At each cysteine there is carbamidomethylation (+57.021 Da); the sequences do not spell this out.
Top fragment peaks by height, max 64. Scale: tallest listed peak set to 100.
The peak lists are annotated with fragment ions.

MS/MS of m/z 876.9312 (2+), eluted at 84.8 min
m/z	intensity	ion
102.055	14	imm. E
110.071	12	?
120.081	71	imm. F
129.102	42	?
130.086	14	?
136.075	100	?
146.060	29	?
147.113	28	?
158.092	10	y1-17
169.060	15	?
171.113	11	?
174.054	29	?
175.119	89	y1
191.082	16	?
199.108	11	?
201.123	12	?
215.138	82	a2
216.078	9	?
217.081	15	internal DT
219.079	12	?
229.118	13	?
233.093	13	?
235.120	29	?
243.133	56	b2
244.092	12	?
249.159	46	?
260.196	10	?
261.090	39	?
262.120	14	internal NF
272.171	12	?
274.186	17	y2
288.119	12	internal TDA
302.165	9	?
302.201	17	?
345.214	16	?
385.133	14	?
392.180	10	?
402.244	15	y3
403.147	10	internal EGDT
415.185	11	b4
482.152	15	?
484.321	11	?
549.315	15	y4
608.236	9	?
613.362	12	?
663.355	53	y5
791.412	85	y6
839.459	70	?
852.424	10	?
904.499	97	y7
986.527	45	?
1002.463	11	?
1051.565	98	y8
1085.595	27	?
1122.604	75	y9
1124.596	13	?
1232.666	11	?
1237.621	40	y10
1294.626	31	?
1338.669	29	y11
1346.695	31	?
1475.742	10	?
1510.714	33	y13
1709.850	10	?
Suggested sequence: IEGDTDAFLQNFQVR
Estimated confidence: secure, 99%
PTMs: none
Formula: C77H117N21O26
Calculated mass: 1751.8479 Da
Mass error: -0.0 ppm
Intensity explained: 51%
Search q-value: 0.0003
Species: Phaeodactylum tricornutum
Precursor neutral mass: 1751.848 Da

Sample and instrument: Source species: Phaeodactylum tricornutum. Sample details: strain: Pt1 CCMP2561; material: cells; time: 7 days. The proteins had been digested by trypsin. Acquired on Q Exactive HF with HCD.